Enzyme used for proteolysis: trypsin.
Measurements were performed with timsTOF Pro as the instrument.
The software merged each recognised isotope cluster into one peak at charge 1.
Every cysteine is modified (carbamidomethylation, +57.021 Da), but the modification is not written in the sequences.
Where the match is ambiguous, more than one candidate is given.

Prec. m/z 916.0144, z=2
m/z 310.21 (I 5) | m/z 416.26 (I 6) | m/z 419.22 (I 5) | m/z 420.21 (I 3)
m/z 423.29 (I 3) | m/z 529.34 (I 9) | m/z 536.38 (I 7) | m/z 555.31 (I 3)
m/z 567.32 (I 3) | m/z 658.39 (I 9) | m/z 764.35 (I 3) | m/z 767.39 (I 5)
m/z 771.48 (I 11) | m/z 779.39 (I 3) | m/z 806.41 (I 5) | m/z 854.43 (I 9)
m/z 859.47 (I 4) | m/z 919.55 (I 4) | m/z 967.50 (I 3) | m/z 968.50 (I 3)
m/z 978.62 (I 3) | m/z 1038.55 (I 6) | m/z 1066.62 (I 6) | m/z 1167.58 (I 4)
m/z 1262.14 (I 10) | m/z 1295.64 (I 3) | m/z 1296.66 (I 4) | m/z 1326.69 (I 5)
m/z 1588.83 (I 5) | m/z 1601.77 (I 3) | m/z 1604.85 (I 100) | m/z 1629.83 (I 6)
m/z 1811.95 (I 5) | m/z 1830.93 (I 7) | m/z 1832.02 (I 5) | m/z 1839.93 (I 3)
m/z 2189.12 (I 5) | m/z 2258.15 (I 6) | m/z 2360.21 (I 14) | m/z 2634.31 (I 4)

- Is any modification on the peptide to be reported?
  The answer is no.

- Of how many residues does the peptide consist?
  Residue count: 17.

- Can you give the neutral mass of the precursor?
  By the relation M = (m/z − 1.00728) × 2, M is 1830.014 Da.

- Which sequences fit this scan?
  LLPVLQEALSAYLDSAK, confident

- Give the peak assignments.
  1604.85: y15+ | 854.43: y8+ | 536.38: b5+ | 310.21: int(LPV) | 767.39: y7+ | 1167.58: y11+ | 859.47: y16++ | 968.50: y9+ isotope | 423.29: b4+ | 967.50: y9+ | 1295.64: y12+ | 420.21: y4+